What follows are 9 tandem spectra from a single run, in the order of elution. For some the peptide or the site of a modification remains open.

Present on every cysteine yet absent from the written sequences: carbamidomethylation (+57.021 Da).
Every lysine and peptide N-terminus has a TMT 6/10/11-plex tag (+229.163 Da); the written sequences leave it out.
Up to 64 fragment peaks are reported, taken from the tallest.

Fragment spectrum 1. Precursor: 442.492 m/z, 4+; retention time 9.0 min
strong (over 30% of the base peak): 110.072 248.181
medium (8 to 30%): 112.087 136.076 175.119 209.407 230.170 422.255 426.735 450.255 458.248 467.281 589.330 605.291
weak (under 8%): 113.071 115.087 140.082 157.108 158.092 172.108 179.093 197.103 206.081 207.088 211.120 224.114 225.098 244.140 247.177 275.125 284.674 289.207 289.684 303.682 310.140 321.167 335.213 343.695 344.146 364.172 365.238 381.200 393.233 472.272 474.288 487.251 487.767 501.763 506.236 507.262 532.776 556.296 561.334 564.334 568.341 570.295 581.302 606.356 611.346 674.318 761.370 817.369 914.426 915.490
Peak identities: no ion series assigned
Possible identities: unassigned
Observed mass: 1765.939 Da

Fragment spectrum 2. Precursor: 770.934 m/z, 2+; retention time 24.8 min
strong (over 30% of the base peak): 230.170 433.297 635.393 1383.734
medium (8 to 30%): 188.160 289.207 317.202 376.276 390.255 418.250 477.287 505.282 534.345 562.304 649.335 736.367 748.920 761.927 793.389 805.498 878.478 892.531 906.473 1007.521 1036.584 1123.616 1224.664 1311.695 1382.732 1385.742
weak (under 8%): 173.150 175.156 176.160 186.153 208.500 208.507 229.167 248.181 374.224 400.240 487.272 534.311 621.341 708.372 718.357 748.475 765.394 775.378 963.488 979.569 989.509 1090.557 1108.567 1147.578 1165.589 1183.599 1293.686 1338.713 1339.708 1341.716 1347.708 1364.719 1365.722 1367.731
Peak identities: no ion series assigned
Possible identities: none found
Observed mass: 1539.853 Da

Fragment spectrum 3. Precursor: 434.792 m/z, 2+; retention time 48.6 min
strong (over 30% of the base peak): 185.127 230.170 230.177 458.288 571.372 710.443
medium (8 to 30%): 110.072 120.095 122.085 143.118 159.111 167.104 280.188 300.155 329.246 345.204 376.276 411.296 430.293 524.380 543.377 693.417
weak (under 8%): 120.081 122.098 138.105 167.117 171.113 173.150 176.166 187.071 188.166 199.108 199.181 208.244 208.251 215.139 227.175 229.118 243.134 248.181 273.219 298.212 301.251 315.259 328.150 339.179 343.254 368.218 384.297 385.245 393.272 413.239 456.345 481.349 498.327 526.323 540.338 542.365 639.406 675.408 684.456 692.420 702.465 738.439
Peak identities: no ion series assigned
Possible identities: no confident match
Observed mass: 867.569 Da

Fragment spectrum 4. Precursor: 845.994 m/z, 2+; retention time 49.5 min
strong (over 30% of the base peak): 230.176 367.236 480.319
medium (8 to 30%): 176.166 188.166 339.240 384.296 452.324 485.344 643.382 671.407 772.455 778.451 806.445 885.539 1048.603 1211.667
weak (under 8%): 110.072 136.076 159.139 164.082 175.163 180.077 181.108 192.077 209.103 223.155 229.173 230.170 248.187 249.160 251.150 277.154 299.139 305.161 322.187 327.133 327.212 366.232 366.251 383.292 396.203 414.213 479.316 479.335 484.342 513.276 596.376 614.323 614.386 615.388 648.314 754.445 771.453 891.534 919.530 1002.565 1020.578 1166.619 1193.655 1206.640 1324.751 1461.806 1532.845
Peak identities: no ion series assigned
Possible identities: no peptide assigned
Observed mass: 1689.973 Da

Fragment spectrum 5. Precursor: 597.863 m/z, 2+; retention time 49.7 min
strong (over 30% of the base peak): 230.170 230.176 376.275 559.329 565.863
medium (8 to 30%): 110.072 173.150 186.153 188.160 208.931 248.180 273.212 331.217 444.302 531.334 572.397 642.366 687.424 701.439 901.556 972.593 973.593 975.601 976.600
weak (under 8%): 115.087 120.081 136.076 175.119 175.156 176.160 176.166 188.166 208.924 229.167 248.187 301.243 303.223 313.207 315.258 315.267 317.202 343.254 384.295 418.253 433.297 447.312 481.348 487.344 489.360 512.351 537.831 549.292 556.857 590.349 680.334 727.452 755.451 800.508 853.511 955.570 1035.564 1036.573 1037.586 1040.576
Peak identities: no ion series assigned
Possible identities: not identified
Observed mass: 1193.711 Da

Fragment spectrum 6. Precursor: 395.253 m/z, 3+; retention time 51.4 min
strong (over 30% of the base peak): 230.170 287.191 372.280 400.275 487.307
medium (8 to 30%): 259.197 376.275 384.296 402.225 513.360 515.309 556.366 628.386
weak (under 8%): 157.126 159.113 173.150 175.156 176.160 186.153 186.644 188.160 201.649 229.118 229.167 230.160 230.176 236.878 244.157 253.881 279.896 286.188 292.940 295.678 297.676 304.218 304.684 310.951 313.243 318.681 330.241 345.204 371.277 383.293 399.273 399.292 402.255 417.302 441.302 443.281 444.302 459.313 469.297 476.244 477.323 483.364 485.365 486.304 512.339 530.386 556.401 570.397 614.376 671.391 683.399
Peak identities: no ion series assigned
Possible identities: unidentified
Observed mass: 1182.737 Da

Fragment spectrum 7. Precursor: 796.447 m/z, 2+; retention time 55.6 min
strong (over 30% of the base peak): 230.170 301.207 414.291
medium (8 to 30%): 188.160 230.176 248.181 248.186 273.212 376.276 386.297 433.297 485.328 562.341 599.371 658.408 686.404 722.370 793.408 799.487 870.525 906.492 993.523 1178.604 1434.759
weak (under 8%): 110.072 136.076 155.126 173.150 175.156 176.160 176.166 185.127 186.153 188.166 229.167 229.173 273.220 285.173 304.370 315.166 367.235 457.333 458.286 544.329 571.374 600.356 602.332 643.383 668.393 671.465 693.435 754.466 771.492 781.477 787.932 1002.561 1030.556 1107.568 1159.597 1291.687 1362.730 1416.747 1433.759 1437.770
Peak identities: no ion series assigned
Possible identities: no reliable match
Observed mass: 1590.879 Da

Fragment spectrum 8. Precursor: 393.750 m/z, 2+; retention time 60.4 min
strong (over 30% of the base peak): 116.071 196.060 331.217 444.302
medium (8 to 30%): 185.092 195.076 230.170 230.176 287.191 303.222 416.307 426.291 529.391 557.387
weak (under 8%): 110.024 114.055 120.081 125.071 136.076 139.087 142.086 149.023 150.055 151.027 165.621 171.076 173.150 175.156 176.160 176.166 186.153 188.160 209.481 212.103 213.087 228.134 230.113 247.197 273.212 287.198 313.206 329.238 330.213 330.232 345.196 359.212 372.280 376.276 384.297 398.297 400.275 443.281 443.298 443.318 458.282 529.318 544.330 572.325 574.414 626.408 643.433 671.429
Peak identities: no ion series assigned
Possible identities: unassigned
Observed mass: 785.485 Da

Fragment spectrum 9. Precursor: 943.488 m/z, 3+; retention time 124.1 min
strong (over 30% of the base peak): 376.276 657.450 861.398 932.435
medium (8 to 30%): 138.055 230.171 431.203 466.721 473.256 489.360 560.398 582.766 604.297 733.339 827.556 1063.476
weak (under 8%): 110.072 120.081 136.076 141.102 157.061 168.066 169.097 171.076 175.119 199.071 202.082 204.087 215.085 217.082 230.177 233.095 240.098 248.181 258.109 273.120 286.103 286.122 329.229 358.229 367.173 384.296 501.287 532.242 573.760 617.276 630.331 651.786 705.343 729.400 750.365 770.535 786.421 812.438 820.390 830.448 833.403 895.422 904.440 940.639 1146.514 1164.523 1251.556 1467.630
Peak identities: no ion series assigned
Possible identities: no confident match
Observed mass: 2827.442 Da

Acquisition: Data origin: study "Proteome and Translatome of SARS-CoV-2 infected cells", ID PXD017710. This one is from Homo sapiens. Conditions of this sample: run type: fraction series; material: cells; fraction: 5. The peptides come from proteins digested with trypsin. MS instrument: Q Exactive HF | fragmentation: HCD.